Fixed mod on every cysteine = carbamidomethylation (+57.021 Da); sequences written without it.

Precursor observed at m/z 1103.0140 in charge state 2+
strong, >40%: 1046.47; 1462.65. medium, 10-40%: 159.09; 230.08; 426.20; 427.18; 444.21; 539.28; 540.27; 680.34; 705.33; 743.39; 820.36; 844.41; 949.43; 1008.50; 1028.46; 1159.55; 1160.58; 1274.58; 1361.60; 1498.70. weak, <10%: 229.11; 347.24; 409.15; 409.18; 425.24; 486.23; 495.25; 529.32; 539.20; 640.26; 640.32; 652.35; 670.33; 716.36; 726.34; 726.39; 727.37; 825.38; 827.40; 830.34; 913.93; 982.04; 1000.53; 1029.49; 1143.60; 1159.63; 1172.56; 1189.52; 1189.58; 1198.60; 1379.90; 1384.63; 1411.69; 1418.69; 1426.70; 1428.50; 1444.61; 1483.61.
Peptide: DNLTLWTSDLPEDGGEDTVK
Conf.: 0.90
Modifications: none; Elemental formula: C94H145N23O38; Monoisotopic mass: 2204.0121 Da; Matched intensity: 61%; Bonds covered: 9 of 19; Protein match: 14-3-3-like protein GF14 iota (CEY00_Acc06388, A0A2R6RFN9); Measured neutral mass: 2204.013 Da; Residues the ladder does not order: D1-N2, L3-T4, L5-W6, P11-E12, G14-K20
What each peak is:
* 230.08 = b2
* 426.20 = b4-18
* 427.18 = b4-17
* 444.21 = b4
* 539.28 = b5-18
* 540.27 = b5-17
* 705.33 = y7
* 726.34 = b6-17
* 820.36 = y8
* 827.40 = b7-17
* 844.41 = b7
* 1028.46 = b9-18
* 1046.47 = b9
* 1159.55 = b10
* 1274.58 = y12
* 1361.60 = y13
* 1444.61 = y14-18
* 1462.65 = y14

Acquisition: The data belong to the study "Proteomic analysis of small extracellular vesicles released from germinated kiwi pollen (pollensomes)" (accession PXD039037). The origin of the sample is Actinidia chinensis. The sample: material: extracellular vesicles from pollen; treatment: germinated pollen; medium: germination medium (10% sucrose, boric acid, calcium nitrate). Cleavage enzyme: trypsin. Mass spectrometer used: TripleTOF 6600.